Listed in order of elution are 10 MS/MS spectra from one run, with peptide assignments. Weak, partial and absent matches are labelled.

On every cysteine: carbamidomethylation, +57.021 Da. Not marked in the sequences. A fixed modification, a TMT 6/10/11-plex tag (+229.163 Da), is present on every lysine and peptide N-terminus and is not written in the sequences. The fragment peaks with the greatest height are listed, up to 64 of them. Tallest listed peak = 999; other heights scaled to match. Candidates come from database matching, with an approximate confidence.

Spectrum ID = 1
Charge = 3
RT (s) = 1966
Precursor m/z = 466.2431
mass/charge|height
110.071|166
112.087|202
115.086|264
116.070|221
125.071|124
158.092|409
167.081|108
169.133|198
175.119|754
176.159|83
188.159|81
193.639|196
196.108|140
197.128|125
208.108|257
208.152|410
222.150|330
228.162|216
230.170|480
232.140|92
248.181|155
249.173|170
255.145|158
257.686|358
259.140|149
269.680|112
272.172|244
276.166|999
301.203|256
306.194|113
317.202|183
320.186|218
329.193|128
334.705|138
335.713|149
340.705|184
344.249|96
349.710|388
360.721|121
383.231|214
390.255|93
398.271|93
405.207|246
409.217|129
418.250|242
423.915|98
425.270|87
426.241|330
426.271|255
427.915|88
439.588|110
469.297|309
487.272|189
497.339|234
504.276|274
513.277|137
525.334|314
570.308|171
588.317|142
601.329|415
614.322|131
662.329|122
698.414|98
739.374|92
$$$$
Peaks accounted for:
175.119,y1
276.166,y2
405.207,y3
504.276,y4
601.329,y5
193.639,b1++
222.150,b2++
158.092,y1-NH3
259.140,y2-NH3
525.334,b3-NH3
306.194,b4-H3PO4++
698.414,b5-H3PO4
349.710,b5-H3PO4++
112.087,Imm-R-NH3
230.170,tag ion
Sequence: RGVS[+79.9663]SPVETR (prob. 50%) / RGVSS[+79.9663]PVETR (prob. 45%)
From protein: Protein bicaudal D homolog 1 (BICD1, Q96G01) | Organism: Homo sapiens

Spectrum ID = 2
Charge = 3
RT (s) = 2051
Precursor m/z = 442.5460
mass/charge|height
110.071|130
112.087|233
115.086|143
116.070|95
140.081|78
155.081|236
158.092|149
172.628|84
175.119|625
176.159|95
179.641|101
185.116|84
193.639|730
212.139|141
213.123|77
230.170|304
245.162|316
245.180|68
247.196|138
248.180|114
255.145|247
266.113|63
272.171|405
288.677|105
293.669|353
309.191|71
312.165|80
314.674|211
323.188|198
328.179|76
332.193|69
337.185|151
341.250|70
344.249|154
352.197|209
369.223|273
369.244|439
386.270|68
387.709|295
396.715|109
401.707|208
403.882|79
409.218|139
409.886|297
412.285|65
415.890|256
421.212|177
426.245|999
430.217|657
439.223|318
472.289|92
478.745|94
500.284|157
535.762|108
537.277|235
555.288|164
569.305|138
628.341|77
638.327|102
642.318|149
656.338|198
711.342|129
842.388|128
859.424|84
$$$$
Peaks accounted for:
175.119,y1
272.171,y2
369.223,y3
185.116,y3++
426.245,y4
555.288,y5
642.318,y6
386.270,b1
193.639,b1++
158.092,y1-NH3
255.145,y2-NH3
352.197,y3-NH3
409.218,y4-NH3
537.277,y5-H2O
711.342,y7-H3PO4
842.388,y8-H3PO4
500.284,b2-NH3
293.669,b3-H3PO4++
337.185,b4-H3PO4++
401.707,b5-H3PO4++
859.424,b6-H3PO4
430.217,b6-H3PO4++
478.745,b7-H3PO4++
409.886,p-H3PO4+++
155.081,internal-GP
112.087,Imm-R-NH3
230.170,tag ion
Sequence: RMS[+79.9663]SEGPPR (prob. 98%)
Precursor mass error: -0.0 ppm | From protein: Ataxin-2 (ATXN2, Q99700) | Organism: Homo sapiens

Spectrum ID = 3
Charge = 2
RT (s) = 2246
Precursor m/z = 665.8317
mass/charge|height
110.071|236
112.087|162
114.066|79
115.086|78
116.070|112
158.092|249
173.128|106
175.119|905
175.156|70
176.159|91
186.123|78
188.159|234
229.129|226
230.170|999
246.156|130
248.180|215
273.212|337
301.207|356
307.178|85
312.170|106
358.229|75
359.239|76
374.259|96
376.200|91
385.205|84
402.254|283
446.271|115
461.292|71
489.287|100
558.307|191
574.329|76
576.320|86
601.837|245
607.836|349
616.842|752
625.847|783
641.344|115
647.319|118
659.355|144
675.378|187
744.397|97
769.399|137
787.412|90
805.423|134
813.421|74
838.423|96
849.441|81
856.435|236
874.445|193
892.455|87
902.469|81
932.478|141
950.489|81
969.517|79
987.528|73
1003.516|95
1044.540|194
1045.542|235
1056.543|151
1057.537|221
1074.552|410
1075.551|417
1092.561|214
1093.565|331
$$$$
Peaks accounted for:
175.119,y1
246.156,y2
359.239,y3
446.271,y4
574.329,y5
675.378,y6
301.207,b1
402.254,b2
489.287,b3
158.092,y1-NH3
229.129,y2-NH3
744.397,y7-H3PO4
932.478,y9-H3PO4
558.307,b4-H3PO4
659.355,b5-H3PO4
787.412,b6-H3PO4
874.445,b7-H3PO4
987.528,b8-H3PO4
273.212,a1
374.259,a2
461.292,a3
616.842,p-H3PO4++
112.087,Imm-R-NH3
230.170,tag ion
Sequence: ATSS[+79.9663]TQSLAR (prob. 85%) / ATSST[+79.9663]QSLAR (prob. 15%)
Precursor mass error: -0.3 ppm | From protein: Nuclear mitotic apparatus protein 1 (NUMA1, Q14980) | Organism: Homo sapiens

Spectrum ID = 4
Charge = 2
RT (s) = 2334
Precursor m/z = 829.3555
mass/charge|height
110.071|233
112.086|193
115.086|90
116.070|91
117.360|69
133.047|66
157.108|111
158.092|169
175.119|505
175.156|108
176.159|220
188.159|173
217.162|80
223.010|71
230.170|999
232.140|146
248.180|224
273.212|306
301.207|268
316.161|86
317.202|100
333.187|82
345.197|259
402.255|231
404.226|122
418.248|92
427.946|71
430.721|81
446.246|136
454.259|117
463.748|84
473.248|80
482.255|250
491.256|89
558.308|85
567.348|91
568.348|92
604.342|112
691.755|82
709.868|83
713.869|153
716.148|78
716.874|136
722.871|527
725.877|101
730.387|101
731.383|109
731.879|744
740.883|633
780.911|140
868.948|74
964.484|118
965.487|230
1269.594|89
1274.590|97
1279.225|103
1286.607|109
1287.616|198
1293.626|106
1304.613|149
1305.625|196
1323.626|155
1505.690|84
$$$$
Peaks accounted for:
175.119,y1
232.140,y2
333.187,y3
404.226,y4
491.256,y5
604.342,y6
301.207,b1
402.255,b2
157.108,y1-H2O
158.092,y1-NH3
316.161,y3-NH3
473.248,y5-H2O
730.387,y8-H3PO4
558.308,b4-H3PO4
273.212,a1
112.086,Imm-R-NH3
230.170,tag ion
Sequence: ATS[+79.9663]SSSGS[+79.9663]LSATGR (prob. 20%) / ATSS[+79.9663]SSGS[+79.9663]LSATGR (prob. 15%) / ATSSSS[+79.9663]GS[+79.9663]LSATGR (prob. 10%) / ATSSS[+79.9663]SGS[+79.9663]LSATGR (prob. 10%) / something unlisted (prob. 45%)

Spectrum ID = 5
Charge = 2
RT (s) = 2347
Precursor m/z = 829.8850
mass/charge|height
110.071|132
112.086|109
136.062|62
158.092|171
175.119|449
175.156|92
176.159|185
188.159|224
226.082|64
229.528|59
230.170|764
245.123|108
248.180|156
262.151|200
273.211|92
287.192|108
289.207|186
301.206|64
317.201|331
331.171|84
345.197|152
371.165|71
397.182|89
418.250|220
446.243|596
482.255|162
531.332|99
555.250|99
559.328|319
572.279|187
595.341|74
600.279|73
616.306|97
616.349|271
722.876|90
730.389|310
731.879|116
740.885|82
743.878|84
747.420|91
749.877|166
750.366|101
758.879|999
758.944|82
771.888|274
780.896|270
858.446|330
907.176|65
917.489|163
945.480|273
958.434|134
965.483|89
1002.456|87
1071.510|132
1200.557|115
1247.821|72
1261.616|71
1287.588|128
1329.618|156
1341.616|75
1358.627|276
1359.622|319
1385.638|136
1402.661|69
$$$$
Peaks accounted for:
175.119,y1
262.151,y2
317.201,b1
446.243,b2
559.328,b3
616.349,b4
730.389,b5
858.446,b6
945.480,b7
158.092,y1-NH3
245.123,y2-NH3
331.171,y3-H3PO4
616.306,y6-H3PO4
1002.456,y10-H3PO4
289.207,a1
418.250,a2
531.332,a3
917.489,a7
780.896,p-H3PO4++
112.086,Imm-R-NH3
230.170,tag ion
Sequence: SELGNQSPSTS[+79.9663]SR (prob. 80%) / SELGNQSPS[+79.9663]TSSR (prob. 10%) / SELGNQSPST[+79.9663]SSR (prob. 5%)
From protein: Torsin-1A-interacting protein 1 (TOR1AIP1, Q5JTV8) | Organism: Homo sapiens

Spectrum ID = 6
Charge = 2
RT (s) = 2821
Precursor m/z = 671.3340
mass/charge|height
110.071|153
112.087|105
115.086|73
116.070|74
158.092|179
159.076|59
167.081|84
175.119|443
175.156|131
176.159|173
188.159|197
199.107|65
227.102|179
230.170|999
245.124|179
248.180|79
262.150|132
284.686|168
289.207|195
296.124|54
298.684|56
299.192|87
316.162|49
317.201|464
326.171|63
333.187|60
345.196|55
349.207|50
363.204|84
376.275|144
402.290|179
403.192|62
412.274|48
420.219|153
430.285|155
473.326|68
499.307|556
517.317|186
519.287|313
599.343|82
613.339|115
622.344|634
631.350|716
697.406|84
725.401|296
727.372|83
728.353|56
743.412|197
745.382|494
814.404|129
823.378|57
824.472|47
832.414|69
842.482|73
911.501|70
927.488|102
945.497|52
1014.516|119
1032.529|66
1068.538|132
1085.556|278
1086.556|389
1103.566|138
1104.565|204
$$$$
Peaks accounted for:
175.119,y1
262.150,y2
333.187,y3
420.219,y4
519.287,y5
745.382,y7
317.201,b1
430.285,b2
823.378,b5
158.092,y1-NH3
245.124,y2-NH3
316.162,y3-NH3
403.192,y4-NH3
727.372,y7-H2O
728.353,y7-NH3
814.404,y8-H3PO4
927.488,y9-H3PO4
412.274,b2-H2O
499.307,b3-H3PO4
725.401,b5-H3PO4
824.472,b6-H3PO4
911.501,b7-H3PO4
289.207,a1
402.290,a2
622.344,p-H3PO4++
159.076,internal-SA
199.107,internal-PE-CO
227.102,internal-PE
326.171,internal-PEV
112.087,Imm-R-NH3
230.170,tag ion
Sequence: SIS[+79.9663]PEVSASR (prob. 99%)
Precursor mass error: -0.4 ppm | From protein: Little elongation complex subunit 1 (ICE1, Q9Y2F5) | Organism: Homo sapiens

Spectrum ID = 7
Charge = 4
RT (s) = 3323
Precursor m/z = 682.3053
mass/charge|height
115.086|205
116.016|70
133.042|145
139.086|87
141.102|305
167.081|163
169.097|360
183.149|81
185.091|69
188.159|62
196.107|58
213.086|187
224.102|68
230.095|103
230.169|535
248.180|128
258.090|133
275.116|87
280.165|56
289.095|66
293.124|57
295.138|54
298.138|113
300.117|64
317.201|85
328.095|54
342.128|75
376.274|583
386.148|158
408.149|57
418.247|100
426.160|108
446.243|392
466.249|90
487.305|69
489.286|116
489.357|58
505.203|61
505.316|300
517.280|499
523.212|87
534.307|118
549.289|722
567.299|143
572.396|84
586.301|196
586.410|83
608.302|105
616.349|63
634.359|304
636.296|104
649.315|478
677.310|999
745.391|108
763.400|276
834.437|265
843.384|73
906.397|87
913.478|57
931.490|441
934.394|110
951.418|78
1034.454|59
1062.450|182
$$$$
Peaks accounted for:
376.274,y1
505.316,y2
634.359,y3
763.400,y4
834.437,y5
931.490,y6
466.249,y6++
317.201,b1
446.243,b2
517.280,b3
677.310,b4
934.394,b6
1062.450,b7
487.305,y2-H2O
616.349,y3-H2O
745.391,y4-H2O
913.478,y6-H2O
418.247,a2
489.286,a3
649.315,a4
906.397,a6
1034.454,a7
141.102,internal-PA-CO
169.097,internal-PA
185.091,internal-PD-CO
213.086,internal-PD
230.095,internal-CP-CO
258.090,internal-CP
289.095,internal-CQ
298.138,internal-PAE
300.117,internal-PDS
386.148,internal-PCQ
133.042,Imm-C(cam)
230.169,tag ion
Sequence: SEACPCQPDSGS[+79.9663]PLPAEEEK (prob. 80%) / SEACPCQPDS[+79.9663]GSPLPAEEEK (prob. 20%)
From protein: Protein scribble homolog (SCRIB, Q14160) | Organism: Homo sapiens

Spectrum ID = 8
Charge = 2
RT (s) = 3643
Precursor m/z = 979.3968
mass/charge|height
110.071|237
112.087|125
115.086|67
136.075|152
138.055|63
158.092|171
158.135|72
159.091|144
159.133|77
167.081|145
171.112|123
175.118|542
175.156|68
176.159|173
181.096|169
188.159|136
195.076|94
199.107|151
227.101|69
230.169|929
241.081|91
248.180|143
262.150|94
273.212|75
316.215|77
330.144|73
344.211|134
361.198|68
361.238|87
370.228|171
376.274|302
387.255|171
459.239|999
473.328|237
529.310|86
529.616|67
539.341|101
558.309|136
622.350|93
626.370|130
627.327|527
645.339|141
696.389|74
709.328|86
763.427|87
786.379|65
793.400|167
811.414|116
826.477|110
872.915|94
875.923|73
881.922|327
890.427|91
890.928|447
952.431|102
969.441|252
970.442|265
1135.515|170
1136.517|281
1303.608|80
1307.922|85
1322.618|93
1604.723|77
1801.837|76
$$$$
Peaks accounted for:
175.118,y1
361.198,y2
709.328,y6
969.441,y8
344.211,b2
459.239,b3
558.309,b4
158.092,y1-NH3
1135.515,y10-H3PO4
627.327,b5-H3PO4
316.215,a2
112.087,Imm-R-NH3
136.075,Imm-Y
159.091,Imm-W
230.169,tag ion
970.442,y8 M+1
Sequence: GGDVS[+79.9663]PS[+79.9663]PYSSSSWR (prob. 90%)
Precursor mass error: -3.5 ppm | From protein: Cyclin-dependent kinase 13 (CDK13, Q14004) | Organism: Homo sapiens

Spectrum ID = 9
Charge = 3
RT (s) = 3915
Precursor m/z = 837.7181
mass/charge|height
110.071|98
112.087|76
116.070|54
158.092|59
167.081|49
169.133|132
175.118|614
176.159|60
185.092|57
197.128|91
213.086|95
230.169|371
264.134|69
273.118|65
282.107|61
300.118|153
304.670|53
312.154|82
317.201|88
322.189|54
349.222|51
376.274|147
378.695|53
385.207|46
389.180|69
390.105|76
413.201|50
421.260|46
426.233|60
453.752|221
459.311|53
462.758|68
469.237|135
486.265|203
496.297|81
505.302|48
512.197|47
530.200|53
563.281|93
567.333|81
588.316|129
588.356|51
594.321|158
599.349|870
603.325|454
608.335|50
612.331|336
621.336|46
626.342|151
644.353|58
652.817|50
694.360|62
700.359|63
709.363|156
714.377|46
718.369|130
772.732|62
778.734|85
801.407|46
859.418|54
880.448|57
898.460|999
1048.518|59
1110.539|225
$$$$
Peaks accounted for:
175.118,y1
486.265,y4
599.349,y5
714.377,y6
801.407,y7
898.460,y8
1110.539,y10
317.201,b1
158.092,y1-NH3
273.118,y2-NH3
469.237,y4-NH3
880.448,y8-H2O
322.189,b4-H3PO4++
167.081,internal-PS-H2O
169.133,internal-PV-CO
185.092,internal-PS
197.128,internal-PV
213.086,internal-DP
282.107,internal-DPS-H2O
300.118,internal-DPS
312.154,internal-PVD
413.201,internal-PSDL
512.197,internal-PDPSD
112.087,Imm-R-NH3
230.169,tag ion
Sequence: SS[+79.9663]TRPPS[+79.9663]IADPDPSDLPVDR (prob. 40%) / SST[+79.9663]RPPS[+79.9663]IADPDPSDLPVDR (prob. 35%) / SS[+79.9663]T[+79.9663]RPPSIADPDPSDLPVDR (prob. 5%) / something unlisted (prob. 20%)
From protein: WW domain binding protein 1-like (WBP1L, Q9NX94) | Organism: Homo sapiens

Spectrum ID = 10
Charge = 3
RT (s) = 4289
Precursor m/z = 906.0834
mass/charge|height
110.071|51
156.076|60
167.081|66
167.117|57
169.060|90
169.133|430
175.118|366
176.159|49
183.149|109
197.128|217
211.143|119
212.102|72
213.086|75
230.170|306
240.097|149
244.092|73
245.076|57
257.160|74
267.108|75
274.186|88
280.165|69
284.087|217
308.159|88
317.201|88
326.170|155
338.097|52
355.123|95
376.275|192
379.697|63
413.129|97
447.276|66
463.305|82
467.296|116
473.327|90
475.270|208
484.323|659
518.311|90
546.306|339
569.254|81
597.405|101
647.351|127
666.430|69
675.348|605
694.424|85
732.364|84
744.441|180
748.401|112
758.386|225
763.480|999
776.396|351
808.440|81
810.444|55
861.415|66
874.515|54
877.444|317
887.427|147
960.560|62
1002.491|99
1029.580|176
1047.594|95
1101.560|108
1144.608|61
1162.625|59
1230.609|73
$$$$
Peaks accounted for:
175.118,y1
274.186,y2
484.323,y4
597.405,y5
317.201,b1
475.270,b3
546.306,b4
675.348,b5
776.396,b6
1002.491,b8
1101.560,b9
1230.609,b10
257.160,y2-NH3
467.296,y4-NH3
666.430,y6-H3PO4
763.480,y7-H3PO4
758.386,b6-H2O
887.427,b7-H2O
447.276,a3
518.311,a4
647.351,a5
748.401,a6
169.133,internal-PV-CO
183.149,internal-LP-CO
197.128,internal-PV
211.143,internal-LP
244.092,internal-QD
308.159,internal-EPV-H2O
326.170,internal-EPV
569.254,internal-PVEQD
230.170,tag ion
Sequence: SGTAETEPVEQDS[+79.9663]SQPS[+79.9663]LPLVR (prob. 60%) / SGTAETEPVEQDSS[+79.9663]QPS[+79.9663]LPLVR (prob. 35%)
From protein: TP53-binding protein 1 (TP53BP1, Q12888) | Organism: Homo sapiens

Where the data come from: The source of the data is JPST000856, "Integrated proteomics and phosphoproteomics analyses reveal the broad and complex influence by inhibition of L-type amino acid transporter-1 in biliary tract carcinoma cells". The sample was taken from Homo sapiens. Experimental condition: strain: KKU-213; material: biliary tract cancer cells; extract: IMAC phosphopeptide enrichment. The proteins had been digested by trypsin. Instrument = Q Exactive.